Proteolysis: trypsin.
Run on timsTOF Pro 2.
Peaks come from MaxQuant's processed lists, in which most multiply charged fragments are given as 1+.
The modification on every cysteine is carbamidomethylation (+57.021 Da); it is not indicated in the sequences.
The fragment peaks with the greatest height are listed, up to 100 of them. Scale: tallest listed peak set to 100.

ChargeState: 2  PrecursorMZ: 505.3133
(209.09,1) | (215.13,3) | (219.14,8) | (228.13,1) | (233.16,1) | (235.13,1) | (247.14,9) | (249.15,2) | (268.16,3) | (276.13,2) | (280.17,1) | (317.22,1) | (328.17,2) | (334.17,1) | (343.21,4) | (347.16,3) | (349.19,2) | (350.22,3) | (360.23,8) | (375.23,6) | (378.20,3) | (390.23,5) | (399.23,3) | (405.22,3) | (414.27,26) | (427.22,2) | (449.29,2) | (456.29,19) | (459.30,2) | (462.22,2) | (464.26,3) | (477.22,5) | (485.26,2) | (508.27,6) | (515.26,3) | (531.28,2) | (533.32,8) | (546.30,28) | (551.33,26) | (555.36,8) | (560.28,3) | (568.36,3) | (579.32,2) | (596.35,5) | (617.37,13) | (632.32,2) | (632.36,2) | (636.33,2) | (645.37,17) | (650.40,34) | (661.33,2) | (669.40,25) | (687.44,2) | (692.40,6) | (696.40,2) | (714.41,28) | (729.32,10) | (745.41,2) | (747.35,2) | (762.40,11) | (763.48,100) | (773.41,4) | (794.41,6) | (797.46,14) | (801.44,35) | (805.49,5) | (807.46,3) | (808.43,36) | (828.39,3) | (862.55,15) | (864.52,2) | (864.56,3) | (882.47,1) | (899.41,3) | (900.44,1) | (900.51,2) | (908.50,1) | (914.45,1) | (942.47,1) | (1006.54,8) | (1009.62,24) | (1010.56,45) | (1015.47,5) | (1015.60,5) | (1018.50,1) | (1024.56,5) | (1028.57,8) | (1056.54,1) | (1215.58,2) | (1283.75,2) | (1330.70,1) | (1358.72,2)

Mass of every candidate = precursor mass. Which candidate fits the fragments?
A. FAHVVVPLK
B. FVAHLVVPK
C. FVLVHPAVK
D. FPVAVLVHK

C

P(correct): 99%
Assigned peaks:
317.22 y3
350.22 internal-LVH
360.23 b3
405.22 internal-VHPA
414.27 y4
449.29 internal-VLVH
459.30 b4
551.33 y5
596.35 b5
650.40 y6
763.48 y7
862.55 y8
1009.62 p